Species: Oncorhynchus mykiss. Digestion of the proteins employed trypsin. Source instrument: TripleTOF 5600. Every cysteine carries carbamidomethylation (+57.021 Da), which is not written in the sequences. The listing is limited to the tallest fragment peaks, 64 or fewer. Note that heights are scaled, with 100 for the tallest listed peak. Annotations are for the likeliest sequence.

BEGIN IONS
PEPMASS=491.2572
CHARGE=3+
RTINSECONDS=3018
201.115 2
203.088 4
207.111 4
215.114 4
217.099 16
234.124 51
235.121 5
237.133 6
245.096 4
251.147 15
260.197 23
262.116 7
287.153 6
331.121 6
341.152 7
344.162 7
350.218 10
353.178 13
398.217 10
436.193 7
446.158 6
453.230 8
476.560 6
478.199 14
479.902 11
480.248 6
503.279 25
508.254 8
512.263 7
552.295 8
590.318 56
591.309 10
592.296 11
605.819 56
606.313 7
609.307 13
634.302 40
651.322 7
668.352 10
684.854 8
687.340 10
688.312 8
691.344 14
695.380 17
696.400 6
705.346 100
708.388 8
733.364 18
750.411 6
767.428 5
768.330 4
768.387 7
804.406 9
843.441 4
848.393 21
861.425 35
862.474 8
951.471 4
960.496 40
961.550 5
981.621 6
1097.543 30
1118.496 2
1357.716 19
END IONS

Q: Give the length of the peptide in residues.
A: 13 residues long.

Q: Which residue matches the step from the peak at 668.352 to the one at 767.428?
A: Spacing 99.076 -> valine (V), residue mass 99.068.

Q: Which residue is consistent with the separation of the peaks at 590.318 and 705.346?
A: The gap is 115.028, which matches aspartate (D), residue mass 115.027.

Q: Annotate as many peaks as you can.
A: [(260.197, "y2 +LK"), (503.279, "y4 +NE"), (590.318, "y5 +S"), (705.346, "y6 +D"), (353.178, "y6^2"), (804.406, "y7 +V"), (861.425, "y8 +G"), (960.496, "y9 +V"), (1097.543, "y10 +H"), (605.819, "y11^2 +L"), (1357.716, "y12 +F"), (262.116, "b2 +NF"), (512.263, "b4 +LH"), (668.352, "b6 +VG"), (767.428, "b7 +V"), (287.153, "y5-17^2"), (687.340, "y6-18"), (688.312, "y6-17"), (344.162, "y6-18^2"), (245.096, "b2-17"), (651.322, "b6-17"), (951.471, "b9-18"), (234.124, "a2"), (237.133, "int HV"), (350.218, "int LHV"), (398.217, "int FLH")]

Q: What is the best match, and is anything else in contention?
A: NFLHVGVDSNELK
Estimated confidence: 99%